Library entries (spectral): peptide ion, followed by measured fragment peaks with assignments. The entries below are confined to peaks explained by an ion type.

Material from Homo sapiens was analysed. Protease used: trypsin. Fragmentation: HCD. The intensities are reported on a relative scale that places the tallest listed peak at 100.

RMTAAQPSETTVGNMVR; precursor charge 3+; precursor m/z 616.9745
101.071	18	Q immonium
102.055	8	E immonium
129.102	15	internal VG-CO
157.097	10	internal VG
167.081	10	internal PS-H2O
175.119	18	y1
185.092	16	internal PS
266.138	5	b5^2
296.124	14	internal PSE-H2O
314.134	8	internal PSE
460.235	19	b4
503.278	7	a5
519.272	7	y4
531.270	33	b5
576.292	57	y5
586.787	4	y11-H2O^2
595.795	9	y11^2
631.336	21	a6
659.329	100	b6
675.361	35	y6
776.408	29	y7
825.401	5	b8-H2O
843.418	6	b8
877.456	28	y8
972.460	10	b9
1006.500	16	y9
1093.532	9	y10
1156.545	5	b11-H2O
1172.578	5	y11-H2O
1190.581	14	y11
P(correct): 99%

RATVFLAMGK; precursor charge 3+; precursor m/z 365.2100
120.081	88	F immonium
129.103	15	y1-H2O
130.087	7	y1-NH3
147.113	16	y1
157.134	97	internal LA-CO
185.129	58	internal LA
186.124	5	y2-H2O
201.125	5	internal TV
203.610	3	y4^2
204.135	38	y2
228.148	4	b2
233.166	12	internal FL-CO
260.153	6	y5^2
261.160	4	internal FL
311.184	4	b3-H2O
329.195	26	b3
332.197	3	internal FLA
333.687	5	y6^2
335.176	34	y3
400.268	25	a4
406.213	83	y4
428.263	100	b4
519.298	49	y5
547.337	15	a5
575.332	84	b5
660.424	3	a6
666.367	15	y6
688.417	12	b6
759.453	3	b7
P(correct): 90%